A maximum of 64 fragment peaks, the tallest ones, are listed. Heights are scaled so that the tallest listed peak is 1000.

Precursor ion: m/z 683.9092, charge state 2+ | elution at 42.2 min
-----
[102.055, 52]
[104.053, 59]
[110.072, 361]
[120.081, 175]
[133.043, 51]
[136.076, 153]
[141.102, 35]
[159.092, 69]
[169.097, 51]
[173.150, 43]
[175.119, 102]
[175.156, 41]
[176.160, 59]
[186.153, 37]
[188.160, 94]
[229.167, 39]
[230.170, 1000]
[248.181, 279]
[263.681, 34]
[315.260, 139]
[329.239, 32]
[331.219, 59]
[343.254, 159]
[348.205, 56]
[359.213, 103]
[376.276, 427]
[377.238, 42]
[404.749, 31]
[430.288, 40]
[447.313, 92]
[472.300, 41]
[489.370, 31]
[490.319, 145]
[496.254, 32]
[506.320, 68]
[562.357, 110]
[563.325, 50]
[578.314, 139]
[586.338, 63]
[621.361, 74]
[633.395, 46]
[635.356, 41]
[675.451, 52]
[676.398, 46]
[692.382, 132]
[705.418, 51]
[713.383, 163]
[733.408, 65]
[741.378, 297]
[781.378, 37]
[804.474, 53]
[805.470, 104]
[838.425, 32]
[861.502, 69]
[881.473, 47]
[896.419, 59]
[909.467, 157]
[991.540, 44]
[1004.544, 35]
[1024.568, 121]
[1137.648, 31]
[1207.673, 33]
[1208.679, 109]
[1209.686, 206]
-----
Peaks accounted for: 102.055 [imm(E)]; 136.076 [imm(Y)]; 159.092 [imm(W)]; 230.170 [intact tag]; 315.260 [a1]; 343.254 [b1]; 376.276 [y1]; 506.320 [b2]; 562.357 [y2]; 692.382 [b4]; 804.474 [y4]; 805.470 [b5]; 861.502 [y5]; 991.540 [b6]; 1024.568 [y6]
Candidate peptides:
  [TMT6plex]-IYGELWK[TMT6plex], probability 0.99
Modifications: a TMT 6/10/11-plex tag on the N-terminus and a TMT 6/10/11-plex tag on K7
Calculated monoisotopic mass: 1365.8062 Da
Precursor mass error: -1.7 ppm
Cleavages seen: 6 of 6
Protein: Protein MEMO1 (MEMO1, Q9Y316)
Probable second peptide in the scan: [TMT6plex]-FSGGYPALMDC[Carbamidomethyl]MNK[TMT6plex], 3+, precursor 683.67. Ions: 490.319 [y2]; 578.314 [b4]; 621.361 [y3]; 741.378 [b5]; 838.425 [b6]; 896.419 [y5]; 909.467 [b7]

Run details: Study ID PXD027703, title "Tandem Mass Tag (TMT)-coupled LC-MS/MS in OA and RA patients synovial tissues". Origin (species): Homo sapiens. Digestion was done with trypsin. Fragmentation by HCD; spectra measured on Q Exactive.